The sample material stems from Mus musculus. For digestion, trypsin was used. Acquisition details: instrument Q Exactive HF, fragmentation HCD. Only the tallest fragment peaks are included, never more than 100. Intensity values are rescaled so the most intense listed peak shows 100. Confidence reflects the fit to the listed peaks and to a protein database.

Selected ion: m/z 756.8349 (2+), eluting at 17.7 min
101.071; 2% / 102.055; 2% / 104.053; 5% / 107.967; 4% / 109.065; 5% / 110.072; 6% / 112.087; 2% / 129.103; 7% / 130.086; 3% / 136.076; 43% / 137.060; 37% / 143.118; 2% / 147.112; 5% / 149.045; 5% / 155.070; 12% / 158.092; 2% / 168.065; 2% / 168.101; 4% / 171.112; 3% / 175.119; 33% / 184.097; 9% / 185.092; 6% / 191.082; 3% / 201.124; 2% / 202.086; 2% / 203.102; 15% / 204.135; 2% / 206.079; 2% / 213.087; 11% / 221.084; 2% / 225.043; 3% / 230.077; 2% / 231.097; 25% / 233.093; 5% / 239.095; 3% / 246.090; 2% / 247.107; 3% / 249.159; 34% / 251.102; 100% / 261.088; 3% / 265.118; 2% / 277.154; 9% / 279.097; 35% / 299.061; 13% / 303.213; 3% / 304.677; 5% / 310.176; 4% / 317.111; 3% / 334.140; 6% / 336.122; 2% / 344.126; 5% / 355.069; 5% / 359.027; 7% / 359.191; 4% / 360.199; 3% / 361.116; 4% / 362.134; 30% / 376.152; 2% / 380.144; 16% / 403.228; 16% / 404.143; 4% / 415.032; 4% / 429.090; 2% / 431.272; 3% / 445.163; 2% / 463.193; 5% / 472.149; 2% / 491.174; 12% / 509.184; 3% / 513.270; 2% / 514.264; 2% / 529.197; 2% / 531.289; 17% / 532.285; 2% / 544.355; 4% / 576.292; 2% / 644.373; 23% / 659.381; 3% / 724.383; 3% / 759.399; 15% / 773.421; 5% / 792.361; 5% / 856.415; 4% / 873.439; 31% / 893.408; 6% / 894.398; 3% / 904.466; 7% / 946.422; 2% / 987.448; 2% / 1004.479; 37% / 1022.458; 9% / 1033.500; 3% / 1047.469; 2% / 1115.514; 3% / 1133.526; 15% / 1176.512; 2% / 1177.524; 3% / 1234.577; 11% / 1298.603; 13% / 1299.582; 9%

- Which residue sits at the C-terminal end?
  Arginine, R.

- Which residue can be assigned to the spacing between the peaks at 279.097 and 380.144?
  Subtraction gives 101.047, which matches the residue mass of threonine (T) (101.048).

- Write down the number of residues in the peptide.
  The peptide has 11 residues.

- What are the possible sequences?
  DYTEMNDLQK[Succinyl]R
Match probability: 0.99

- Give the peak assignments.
  immonium Q 101.071
immonium E 102.055
immonium M 104.053
immonium R-NH3 112.087
immonium Y 136.076
y1-NH3 158.092
y1 175.119
int TE-CO 203.102
int TE-H2O 213.087
int ND 230.077
int TE 231.097
int MN 246.090
int YT-H2O 247.107
a2 251.102
b2-H2O 261.088
int YT 265.118
b2 279.097
int MND 361.116
b3-H2O 362.134
b3 380.144
y2 403.228
b4-H2O 491.174
b4 509.184
y3-NH3 514.264
y3 531.289
y4 644.373
y5 759.399
y6-NH3 856.415
y6 873.439
y7-NH3 987.448
y7 1004.479
y8-H2O 1115.514
y8 1133.526
y9 1234.577

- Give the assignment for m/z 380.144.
  m/z 380.144 is b3: the first 3 residues (DYT), charge 1+.